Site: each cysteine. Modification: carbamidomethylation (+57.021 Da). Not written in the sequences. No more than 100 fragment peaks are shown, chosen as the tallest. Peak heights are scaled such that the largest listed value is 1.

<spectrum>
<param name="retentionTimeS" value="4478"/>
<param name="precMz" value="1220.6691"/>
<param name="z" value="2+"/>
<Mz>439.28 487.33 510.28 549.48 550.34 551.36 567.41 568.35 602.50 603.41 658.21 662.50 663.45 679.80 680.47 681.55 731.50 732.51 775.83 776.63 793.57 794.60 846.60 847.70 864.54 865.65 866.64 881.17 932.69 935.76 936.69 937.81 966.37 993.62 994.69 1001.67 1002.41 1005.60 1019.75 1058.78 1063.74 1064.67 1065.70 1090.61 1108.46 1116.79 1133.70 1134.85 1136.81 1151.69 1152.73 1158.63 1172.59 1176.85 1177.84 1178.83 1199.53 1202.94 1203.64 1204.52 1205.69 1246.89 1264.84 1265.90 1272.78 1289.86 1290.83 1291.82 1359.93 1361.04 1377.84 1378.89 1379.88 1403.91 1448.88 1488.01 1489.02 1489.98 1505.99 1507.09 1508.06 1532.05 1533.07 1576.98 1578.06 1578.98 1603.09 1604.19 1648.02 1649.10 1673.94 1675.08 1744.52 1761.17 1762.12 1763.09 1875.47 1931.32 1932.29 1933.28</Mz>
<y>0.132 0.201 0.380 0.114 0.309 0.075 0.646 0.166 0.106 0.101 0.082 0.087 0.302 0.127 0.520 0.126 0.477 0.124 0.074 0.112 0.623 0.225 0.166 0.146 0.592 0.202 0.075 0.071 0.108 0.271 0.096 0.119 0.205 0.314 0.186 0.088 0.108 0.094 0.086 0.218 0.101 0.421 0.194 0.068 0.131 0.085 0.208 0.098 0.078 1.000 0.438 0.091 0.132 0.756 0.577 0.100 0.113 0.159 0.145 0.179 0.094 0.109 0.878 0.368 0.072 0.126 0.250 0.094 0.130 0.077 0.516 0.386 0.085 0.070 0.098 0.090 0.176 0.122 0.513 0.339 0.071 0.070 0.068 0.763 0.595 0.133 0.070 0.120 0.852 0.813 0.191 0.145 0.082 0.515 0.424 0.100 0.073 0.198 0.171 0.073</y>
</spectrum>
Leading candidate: (+26)-AGAVNAGLLAAQILSAFDEDLARK (80%); anything else (20%)
Precursor neutral mass: 2439.324 Da
Peaks accounted for: 439.28 -> b5, 487.33 -> y4, 510.28 -> b6, 549.48 -> b7-H2O, 550.34 -> b7-NH3, 551.36 -> b7-NH3 iso1, 567.41 -> b7, 568.35 -> b7 iso1, 602.50 -> y5, 662.50 -> b8-H2O, 663.45 -> b8-NH3, 680.47 -> b8, 681.55 -> b8 iso1, 731.50 -> y6, 732.51 -> y6 iso1, 776.63 -> b9-NH3, 793.57 -> b9, 794.60 -> b9 iso1, 846.60 -> b10-H2O or y7, 864.54 -> b10, 865.65 -> b10 iso1, 881.17 -> y16²⁺, 935.76 -> b11, 936.69 -> b11 iso1, 937.81 -> y17²⁺, 966.37 -> y18²⁺, 993.62 -> y8, 994.69 -> y8 iso1, 1001.67 -> y19²⁺, 1058.78 -> y20²⁺, 1063.74 -> b12, 1064.67 -> y9, 1065.70 -> y9 iso1, 1108.46 -> y21²⁺, 1133.70 -> y10-H2O, 1134.85 -> y10-H2O iso1, 1151.69 -> y10, 1152.73 -> y10 iso1, 1176.85 -> b13, 1177.84 -> b13 iso1, 1264.84 -> y11, 1265.90 -> y11 iso1, 1272.78 -> b14-NH3, 1289.86 -> b14, 1359.93 -> b15-NH3 or y12-H2O, 1377.84 -> y12, 1378.89 -> y12 iso1, 1505.99 -> y13, 1507.09 -> y13 iso1, 1576.98 -> y14, 1578.06 -> y14 iso1, 1648.02 -> y15, 1649.10 -> y15 iso1, 1761.17 -> y16, 1762.12 -> y16 iso1, 1931.32 -> y18, 1932.29 -> y18 iso1

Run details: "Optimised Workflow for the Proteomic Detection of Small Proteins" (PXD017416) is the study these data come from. Derived from Bacillus subtilis subsp. subtilis str. 168. Experimental condition: strain: 168 trp+; material: cells (intracellular proteins); extract: Lys-C digest; method: LTQ Orbitrap Elite, CID. Which fragmentation method? CID. Fragment m/z values are accurate only to about 0.5.